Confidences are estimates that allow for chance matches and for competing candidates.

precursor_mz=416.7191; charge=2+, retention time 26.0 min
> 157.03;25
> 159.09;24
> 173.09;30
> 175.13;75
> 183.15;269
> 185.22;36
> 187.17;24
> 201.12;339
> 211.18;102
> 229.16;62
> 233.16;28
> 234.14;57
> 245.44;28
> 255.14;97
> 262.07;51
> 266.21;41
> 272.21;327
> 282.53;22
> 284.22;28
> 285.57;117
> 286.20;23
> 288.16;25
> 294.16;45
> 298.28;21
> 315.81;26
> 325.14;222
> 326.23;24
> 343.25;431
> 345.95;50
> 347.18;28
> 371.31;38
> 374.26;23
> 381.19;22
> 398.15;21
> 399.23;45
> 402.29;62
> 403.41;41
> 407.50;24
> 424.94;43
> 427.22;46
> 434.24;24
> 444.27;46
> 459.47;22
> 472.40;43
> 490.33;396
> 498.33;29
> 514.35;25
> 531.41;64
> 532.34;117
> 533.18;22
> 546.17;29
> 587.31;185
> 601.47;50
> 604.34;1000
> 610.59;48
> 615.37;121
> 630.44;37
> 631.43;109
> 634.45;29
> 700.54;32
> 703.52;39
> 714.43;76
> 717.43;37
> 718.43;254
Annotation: 175.13: y1 +R; 272.21: y2 +P; 490.33: y4 +FA; 604.34: y5 +N; 703.52: y6 +V; 229.16: b2 +EV; 255.14: y2-NH3; 587.31: y5-NH3; 211.18: b2-H2O; 325.14: b3-H2O; 201.12: a2; 343.25: y3 or b3
Match: EVNFAPR
Match probability: 0.99
Molecular formula: C37H57N11O11; Intensity explained: 56%; Backbone bonds with an ion: 5 of 6; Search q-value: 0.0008; Order taken from the database: F4-A5

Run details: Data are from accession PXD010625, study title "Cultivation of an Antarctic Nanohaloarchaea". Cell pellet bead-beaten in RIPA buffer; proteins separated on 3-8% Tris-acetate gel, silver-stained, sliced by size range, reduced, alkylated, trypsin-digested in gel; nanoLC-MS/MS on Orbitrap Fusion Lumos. The sample was digested using trypsin. Acquired on Orbitrap Fusion Lumos. Low-resolution MS/MS; allow 0.5 m/z on fragment masses.